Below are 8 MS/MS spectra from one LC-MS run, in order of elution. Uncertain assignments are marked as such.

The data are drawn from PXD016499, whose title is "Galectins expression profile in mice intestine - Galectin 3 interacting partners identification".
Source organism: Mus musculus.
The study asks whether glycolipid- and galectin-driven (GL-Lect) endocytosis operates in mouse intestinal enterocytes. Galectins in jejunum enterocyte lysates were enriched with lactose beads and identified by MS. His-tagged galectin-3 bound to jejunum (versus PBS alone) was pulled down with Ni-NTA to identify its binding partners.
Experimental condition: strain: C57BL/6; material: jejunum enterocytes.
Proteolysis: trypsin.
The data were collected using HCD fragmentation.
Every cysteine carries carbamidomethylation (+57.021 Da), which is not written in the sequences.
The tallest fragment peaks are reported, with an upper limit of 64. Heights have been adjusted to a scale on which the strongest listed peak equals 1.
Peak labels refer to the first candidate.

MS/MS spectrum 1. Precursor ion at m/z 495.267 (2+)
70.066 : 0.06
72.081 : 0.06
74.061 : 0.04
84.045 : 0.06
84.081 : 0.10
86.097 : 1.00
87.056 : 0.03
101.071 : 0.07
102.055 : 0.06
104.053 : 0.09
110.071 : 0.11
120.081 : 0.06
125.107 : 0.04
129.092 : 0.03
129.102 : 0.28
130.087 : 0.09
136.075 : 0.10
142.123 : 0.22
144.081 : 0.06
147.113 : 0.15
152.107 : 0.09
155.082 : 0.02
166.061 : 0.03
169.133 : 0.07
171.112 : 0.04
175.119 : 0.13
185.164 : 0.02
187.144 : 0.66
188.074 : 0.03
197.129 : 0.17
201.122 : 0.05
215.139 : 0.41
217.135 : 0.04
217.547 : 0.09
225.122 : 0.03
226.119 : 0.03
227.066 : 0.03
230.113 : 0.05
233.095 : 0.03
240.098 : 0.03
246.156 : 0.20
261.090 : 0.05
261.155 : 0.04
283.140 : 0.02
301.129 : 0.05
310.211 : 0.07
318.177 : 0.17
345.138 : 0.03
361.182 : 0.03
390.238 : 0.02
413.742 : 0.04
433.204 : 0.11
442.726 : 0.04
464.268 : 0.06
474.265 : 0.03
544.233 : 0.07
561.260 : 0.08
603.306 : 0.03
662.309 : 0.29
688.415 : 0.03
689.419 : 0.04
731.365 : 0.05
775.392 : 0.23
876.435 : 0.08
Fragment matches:
147.11  y1
261.16  y2
318.18  y3
433.20  y4
561.26  y5
662.31  y6
775.39  y7
876.44  y8
215.14  b2
129.10  y1-18
130.09  y1-17
544.23  y5-17
197.13  b2-18
310.21  b3-18
187.14  a2
230.11  int TQ
345.14  int TQD
74.06  immonium T
84.05  immonium Q-17
84.08  immonium K-17
86.10  immonium L/I
87.06  immonium N
101.07  immonium Q
Suggested sequence: LTITQDGNK (99%)
Mods: none; Taxon: Mus musculus

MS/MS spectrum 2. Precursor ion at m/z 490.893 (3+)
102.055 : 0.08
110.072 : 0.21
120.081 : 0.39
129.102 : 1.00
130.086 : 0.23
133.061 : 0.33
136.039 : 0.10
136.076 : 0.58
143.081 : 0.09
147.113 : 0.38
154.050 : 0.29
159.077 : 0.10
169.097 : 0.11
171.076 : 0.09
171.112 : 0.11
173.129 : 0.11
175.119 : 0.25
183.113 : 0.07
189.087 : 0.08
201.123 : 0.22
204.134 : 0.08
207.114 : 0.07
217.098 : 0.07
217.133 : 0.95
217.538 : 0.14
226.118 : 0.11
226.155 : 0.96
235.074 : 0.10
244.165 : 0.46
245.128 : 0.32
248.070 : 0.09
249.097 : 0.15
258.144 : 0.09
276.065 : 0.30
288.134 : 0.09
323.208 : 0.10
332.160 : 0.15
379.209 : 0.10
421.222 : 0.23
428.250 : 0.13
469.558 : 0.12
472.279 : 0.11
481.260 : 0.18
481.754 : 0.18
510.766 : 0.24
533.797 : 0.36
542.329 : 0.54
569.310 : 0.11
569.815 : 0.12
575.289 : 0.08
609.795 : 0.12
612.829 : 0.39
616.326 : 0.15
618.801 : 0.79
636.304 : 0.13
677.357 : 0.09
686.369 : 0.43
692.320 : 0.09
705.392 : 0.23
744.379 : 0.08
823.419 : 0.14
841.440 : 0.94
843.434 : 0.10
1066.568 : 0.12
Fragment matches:
175.12  y1
379.21  y3
636.30  y5
510.77  y8^2+
575.29  y9^2+
618.80  y10^2+
692.32  y11^2+
235.07  b2
609.80  y10-18^2+
171.08  b2-64
469.56  precursor-64^3+
102.06  immonium E
120.08  immonium F
Suggested sequence: SM(+15.99)SELRDQEFGR (90%)
Mods: oxidation on M2; Taxon: Mus musculus

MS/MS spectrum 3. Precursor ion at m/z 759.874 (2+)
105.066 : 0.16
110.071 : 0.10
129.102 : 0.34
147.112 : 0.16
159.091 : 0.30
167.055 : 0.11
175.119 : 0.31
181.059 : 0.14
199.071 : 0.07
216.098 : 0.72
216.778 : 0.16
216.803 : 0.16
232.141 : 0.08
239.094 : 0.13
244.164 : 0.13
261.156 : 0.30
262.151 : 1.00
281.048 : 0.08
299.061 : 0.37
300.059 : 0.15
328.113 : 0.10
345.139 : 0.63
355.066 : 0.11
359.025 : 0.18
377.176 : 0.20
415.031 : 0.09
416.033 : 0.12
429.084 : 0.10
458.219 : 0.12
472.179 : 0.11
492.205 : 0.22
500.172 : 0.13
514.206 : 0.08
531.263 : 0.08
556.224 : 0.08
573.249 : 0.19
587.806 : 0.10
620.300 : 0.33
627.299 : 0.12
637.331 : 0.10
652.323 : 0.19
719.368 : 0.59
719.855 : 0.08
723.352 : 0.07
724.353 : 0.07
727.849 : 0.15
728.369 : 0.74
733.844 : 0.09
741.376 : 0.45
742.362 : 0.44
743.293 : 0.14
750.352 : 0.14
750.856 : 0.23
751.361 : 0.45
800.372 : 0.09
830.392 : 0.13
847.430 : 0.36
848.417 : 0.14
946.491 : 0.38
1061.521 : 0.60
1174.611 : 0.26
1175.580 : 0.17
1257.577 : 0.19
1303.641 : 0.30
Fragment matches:
175.12  y1
262.15  y2
377.18  y3
492.21  y4
620.30  y5
719.37  y6
847.43  y7
946.49  y8
1061.52  y9
531.26  y9^2+
1174.61  y10
587.81  y10^2+
1303.64  y11
652.32  y11^2+
216.10  b2
345.14  b3
458.22  b4
573.25  b5
800.37  b7
1257.58  b11
830.39  y7-17
199.07  b2-17
328.11  b3-17
556.22  b5-17
751.36  precursor-17^2+
Suggested sequence: SQELDVQVKDDSR (99%)
Mods: none; Taxon: Mus musculus

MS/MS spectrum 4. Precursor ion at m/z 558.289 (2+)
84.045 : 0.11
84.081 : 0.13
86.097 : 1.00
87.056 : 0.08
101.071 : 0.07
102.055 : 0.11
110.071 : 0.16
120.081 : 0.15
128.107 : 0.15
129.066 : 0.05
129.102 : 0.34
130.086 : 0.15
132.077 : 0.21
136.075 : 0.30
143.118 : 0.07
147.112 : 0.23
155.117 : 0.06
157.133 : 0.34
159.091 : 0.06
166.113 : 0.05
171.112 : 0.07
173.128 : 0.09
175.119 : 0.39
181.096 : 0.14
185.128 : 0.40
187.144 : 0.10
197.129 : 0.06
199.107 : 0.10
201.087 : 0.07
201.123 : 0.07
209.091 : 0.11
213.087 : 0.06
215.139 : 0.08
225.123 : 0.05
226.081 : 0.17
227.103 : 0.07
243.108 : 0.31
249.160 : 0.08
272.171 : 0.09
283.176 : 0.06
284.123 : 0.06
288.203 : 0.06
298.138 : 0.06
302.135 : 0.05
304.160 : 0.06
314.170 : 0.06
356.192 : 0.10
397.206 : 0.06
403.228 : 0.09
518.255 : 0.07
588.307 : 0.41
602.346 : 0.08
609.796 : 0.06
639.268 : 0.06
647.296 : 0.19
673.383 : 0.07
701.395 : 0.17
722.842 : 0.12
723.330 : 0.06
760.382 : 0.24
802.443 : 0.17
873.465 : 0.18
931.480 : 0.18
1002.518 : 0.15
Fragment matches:
175.12  y1
304.16  y2
403.23  y3
518.26  y4
647.30  y5
760.38  y6
873.47  y7
243.11  b2
356.19  b3
226.08  b2-17
87.06  a1
84.05  immonium E-18
86.10  immonium L/I
101.07  immonium Q
102.06  immonium E
Suggested sequence: NQLIEDVER (99%)
Mods: none; Taxon: Mus musculus
Apparently also in the isolation window: IAETLGNIER (2+, m/z 558.31): b2 185.13, b3 314.17, y5 588.31, y6 701.40, y7 802.44, y8 931.48, y9 1002.52

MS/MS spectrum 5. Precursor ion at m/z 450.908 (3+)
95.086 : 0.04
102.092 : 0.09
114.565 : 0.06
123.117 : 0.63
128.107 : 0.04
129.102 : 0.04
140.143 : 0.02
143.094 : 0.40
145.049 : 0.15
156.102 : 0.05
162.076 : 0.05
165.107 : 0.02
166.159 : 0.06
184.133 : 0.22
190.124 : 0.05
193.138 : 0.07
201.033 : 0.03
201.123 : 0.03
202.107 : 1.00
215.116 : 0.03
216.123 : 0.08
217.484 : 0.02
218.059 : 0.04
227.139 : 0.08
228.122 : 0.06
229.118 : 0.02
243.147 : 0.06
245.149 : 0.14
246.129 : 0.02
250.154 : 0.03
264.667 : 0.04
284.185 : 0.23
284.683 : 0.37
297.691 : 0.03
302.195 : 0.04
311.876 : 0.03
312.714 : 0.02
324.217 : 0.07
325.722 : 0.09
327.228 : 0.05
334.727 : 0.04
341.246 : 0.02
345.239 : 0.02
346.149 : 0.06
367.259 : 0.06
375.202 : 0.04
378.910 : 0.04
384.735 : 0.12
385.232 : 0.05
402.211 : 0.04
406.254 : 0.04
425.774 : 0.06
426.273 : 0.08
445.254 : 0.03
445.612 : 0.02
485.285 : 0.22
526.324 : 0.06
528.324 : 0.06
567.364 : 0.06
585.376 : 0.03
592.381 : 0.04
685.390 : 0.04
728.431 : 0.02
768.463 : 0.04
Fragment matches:
592.38  y5
218.06  b2
129.10  y1-18
Suggested sequence: GCVEEALGFLKK (60%)

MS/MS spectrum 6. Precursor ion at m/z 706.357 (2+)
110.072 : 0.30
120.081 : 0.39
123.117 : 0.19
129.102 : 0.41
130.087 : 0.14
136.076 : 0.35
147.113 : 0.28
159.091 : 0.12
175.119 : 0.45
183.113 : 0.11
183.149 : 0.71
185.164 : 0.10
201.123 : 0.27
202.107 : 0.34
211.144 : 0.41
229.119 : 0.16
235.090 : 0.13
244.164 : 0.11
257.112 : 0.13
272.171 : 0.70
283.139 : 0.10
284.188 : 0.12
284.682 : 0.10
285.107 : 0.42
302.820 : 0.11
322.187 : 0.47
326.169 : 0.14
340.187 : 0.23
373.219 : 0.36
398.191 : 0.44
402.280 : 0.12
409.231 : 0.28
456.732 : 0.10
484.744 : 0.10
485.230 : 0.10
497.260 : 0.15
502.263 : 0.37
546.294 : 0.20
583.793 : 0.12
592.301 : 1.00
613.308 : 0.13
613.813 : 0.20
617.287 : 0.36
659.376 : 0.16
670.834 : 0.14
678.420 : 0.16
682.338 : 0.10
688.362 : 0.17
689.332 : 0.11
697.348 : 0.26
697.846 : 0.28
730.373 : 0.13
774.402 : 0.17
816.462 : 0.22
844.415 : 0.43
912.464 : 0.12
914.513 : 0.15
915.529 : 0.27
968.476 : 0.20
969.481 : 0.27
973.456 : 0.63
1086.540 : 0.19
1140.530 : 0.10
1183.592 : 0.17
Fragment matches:
175.12  y1
373.22  y3
502.26  y4
617.29  y5
730.37  y6
844.42  y7
973.46  y8
1086.54  y9
1183.59  y10
592.30  y10^2+
229.12  b2
326.17  b3
682.34  b6
485.23  y4-17
583.79  y10-17^2+
201.12  a2
697.35  precursor-18^2+
697.85  precursor-17^2+
340.19  int PLE
Suggested sequence: LDPLENLDEPTR (99%)
Mods: none; Taxon: Mus musculus

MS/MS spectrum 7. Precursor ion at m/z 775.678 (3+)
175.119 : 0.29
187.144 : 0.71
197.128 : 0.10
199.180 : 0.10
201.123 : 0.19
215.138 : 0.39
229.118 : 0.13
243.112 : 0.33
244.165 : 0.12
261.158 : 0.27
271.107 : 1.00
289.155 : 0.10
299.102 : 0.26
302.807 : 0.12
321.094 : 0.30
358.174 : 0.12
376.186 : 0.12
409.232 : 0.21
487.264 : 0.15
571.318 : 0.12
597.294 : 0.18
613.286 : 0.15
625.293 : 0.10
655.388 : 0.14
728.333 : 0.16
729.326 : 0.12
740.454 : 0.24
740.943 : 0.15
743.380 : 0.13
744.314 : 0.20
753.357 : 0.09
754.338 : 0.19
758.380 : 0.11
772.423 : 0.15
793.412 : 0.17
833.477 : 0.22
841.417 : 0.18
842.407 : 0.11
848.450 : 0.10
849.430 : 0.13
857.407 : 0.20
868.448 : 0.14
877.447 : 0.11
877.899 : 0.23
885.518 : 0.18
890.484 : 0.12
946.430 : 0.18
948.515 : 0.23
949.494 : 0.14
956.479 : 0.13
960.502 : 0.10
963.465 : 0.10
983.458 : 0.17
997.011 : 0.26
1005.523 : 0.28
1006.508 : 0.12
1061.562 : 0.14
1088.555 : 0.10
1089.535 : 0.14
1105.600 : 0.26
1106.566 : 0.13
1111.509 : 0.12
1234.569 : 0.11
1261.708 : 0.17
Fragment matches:
487.26  y4
868.45  y7
983.46  y8
1111.51  y9
877.90  y15^2+
946.43  y16^2+
321.09  b2
Suggested sequence: (+42.01)-MM(+15.99)IHGFQSSHQDFSFGPWK (65%) / (+42.01)-M(+15.99)MIHGFQSSHQDFSFGPWK (25%)
Too few site-determining ions to place the modification firmly.
Taxon: Mus musculus

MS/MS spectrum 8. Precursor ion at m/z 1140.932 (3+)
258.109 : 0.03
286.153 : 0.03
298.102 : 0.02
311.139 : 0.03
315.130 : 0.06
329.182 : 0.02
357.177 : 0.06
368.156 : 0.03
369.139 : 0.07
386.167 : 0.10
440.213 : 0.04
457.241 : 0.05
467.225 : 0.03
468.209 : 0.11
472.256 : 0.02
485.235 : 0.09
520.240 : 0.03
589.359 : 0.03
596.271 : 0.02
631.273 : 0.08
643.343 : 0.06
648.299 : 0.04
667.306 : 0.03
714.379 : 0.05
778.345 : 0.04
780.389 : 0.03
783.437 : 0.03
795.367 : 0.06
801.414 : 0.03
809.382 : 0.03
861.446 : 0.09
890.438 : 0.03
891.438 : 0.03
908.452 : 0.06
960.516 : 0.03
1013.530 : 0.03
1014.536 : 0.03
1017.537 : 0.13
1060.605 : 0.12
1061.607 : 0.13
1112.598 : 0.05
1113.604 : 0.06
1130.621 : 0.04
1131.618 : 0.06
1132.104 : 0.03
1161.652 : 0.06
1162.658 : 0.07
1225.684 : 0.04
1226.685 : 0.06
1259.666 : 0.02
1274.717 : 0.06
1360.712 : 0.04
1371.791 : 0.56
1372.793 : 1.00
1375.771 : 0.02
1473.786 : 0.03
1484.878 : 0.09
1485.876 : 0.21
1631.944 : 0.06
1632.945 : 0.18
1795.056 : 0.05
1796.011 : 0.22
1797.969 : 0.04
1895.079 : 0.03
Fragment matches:
643.34  y5
714.38  y6
861.45  y7
960.52  y8
1017.54  y9
1130.62  y10
1259.67  y11
1360.71  y12
1473.79  y13
286.15  b2
1113.60  y10-17
801.41  b14-18^2+
1131.62  y10 13C
Suggested sequence: VWNPAFDVTPHELITGGIITELGVFAPEELR (90%)
Mods: none; Taxon: Mus musculus